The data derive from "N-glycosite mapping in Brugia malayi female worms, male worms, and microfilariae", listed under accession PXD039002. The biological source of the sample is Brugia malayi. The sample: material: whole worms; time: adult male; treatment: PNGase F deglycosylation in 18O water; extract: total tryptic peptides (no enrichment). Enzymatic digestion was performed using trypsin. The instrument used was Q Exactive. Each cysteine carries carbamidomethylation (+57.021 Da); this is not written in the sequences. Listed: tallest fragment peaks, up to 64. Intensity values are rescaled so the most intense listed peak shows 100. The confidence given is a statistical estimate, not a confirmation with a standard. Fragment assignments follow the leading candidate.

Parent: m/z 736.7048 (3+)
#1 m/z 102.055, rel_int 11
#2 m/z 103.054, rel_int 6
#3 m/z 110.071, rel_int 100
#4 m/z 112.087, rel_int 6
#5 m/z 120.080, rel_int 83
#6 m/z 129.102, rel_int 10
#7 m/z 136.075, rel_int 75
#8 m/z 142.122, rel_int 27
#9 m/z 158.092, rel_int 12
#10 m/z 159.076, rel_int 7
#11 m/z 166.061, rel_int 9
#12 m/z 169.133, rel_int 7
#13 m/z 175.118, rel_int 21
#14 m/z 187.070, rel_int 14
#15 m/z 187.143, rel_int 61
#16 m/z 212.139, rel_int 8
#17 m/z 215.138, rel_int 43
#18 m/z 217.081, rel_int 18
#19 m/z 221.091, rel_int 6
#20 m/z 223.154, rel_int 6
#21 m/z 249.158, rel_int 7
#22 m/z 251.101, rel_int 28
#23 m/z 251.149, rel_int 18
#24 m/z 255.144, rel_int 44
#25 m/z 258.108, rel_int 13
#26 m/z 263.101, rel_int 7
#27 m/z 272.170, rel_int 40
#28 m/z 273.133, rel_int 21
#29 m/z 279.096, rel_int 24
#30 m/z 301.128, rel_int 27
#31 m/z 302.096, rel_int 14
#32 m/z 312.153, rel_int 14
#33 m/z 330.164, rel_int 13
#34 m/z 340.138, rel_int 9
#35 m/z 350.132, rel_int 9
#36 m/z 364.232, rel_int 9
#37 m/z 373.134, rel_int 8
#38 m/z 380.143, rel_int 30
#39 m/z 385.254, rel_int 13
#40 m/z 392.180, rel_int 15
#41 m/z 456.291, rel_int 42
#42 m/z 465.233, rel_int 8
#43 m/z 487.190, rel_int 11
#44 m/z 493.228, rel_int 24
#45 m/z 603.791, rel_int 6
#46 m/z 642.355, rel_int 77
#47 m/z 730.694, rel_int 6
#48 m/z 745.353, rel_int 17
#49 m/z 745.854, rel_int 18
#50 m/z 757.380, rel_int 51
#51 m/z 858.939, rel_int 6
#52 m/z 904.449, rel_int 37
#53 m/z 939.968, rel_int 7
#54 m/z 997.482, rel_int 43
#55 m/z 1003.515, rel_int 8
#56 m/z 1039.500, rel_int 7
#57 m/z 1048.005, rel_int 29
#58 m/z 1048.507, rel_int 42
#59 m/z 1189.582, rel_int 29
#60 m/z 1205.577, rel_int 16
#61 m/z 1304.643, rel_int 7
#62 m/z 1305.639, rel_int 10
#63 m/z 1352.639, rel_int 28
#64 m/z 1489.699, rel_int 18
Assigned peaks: 175.118 is y(1) +R, 272.170 is y(2) +P, 385.254 is y(3) +L, 456.291 is y(4) +A, 642.355 is y(6) +GE, 757.380 is y(7) +D, 904.449 is y(8) +F, 1003.515 is y(9) +V, 1189.582 is y(11) +GE, 1352.639 is y(12) +Y, 1489.699 is y(13) +H, 745.353 is y(13)²⁺, 939.968 is y(16)²⁺ +YII, 997.482 is y(17)²⁺ +D, 1048.005 is y(18)²⁺ +T, 215.138 is b(2) +IT, 330.164 is b(3) +D, 493.228 is b(4) +Y, 1205.577 is b(10), 1304.643 is b(11) +V, 158.092 is y(1)-NH3, 255.144 is y(2)-NH3, 1039.500 is y(18)-NH3²⁺, 312.153 is b(3)-H2O, 187.143 is a(2), 465.233 is a(4), 730.694 is precursor-H2O³⁺, 159.076 is internal GE-CO, 187.070 is internal GE, 217.081 is internal TD, 221.091 is internal YG, 223.154 is internal IH-CO, 251.101 is internal DY-CO, 251.149 is internal IH, 258.108 is internal GEA, 263.101 is internal FD, 273.133 is internal HY-CO, 279.096 is internal DY, 301.128 is internal HY, 302.096 is internal DGE, 350.132 is internal YGE, 364.232 is internal IIH, 373.134 is internal DGEA, 380.143 is internal TDY, 392.180 is internal DYI, 487.190 is internal HYGE, 102.055 is imm(E), 110.071 is imm(H), 112.087 is imm(R-NH3), 120.080 is imm(F), 136.075 is imm(Y), 745.854 is y(13)²⁺ iso1, 1048.507 is y(18)²⁺ iso1, 1305.639 is b(11) iso1
Proposed peptide: ITDYIIHYGEVFDGEALPR
Chance of being right: 99%
Bonds covered: 15 of 18
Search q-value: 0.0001
Protein match: Uncharacterized protein (Bma-dig-1, A0A4E9F4E4)
Location: 1321-1339
Protein's organism: Brugia malayi
Precursor neutral mass: 2207.093 Da